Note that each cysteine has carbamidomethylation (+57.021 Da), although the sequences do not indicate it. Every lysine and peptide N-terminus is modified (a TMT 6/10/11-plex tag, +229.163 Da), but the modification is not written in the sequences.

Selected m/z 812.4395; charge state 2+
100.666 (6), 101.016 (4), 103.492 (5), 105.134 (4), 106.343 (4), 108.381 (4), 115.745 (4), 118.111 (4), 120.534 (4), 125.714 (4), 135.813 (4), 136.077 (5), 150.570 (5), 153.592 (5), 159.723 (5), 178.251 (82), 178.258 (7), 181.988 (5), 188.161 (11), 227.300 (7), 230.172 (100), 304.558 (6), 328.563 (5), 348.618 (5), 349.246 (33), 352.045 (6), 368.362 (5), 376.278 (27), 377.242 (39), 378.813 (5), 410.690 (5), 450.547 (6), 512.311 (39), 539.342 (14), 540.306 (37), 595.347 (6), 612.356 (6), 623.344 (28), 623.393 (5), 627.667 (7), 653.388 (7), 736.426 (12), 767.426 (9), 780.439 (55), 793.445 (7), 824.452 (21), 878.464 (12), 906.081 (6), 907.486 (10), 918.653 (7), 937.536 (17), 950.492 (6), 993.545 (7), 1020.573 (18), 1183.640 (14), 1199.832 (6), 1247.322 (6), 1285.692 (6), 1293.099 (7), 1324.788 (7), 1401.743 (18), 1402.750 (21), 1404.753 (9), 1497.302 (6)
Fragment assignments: 136.077 [immonium Y], 230.172 [whole tag], 349.246 [a1], 376.278 [y1], 377.242 [b1], 512.311 [a2], 539.342 [y2], 540.306 [b2], 623.344 [b3-CH4SO], 653.388 [y3], 736.426 [b4-CH4SO], 767.426 [y4], 780.439 [parent-CH4SO++], 793.445 [b5-CH4SO], 824.452 [y5], 937.536 [y6], 1020.573 [y7-CH4SO], 1183.640 [y8-CH4SO]
Candidate sequences:
1. FYM(ox)LGNNYK, 0.99
Mods: oxidation on M3
Chemical formula: C70[13C]8H116N14[15N]2O19S
Calculated monoisotopic mass: 1622.8532 Da
Explained intensity: 56%
Protein match: CRISPR-associated endoribonuclease Cas2 (cas2, B8FSL2)
Position in protein: 71-79
Taxon: Desulfitobacterium hafniense
Measured neutral mass: 1622.864 Da

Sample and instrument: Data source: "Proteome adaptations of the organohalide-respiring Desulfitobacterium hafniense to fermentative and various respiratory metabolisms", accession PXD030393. In terms of species, the sample is from Desulfitobacterium hafniense DCB-2. Sample details: strain: DCB-2; material: cells; extract: OFF-Gel peptide fraction; fraction: 12. Protein cleavage by trypsin. Recorded with HCD fragmentation (instrument: Orbitrap Fusion Lumos).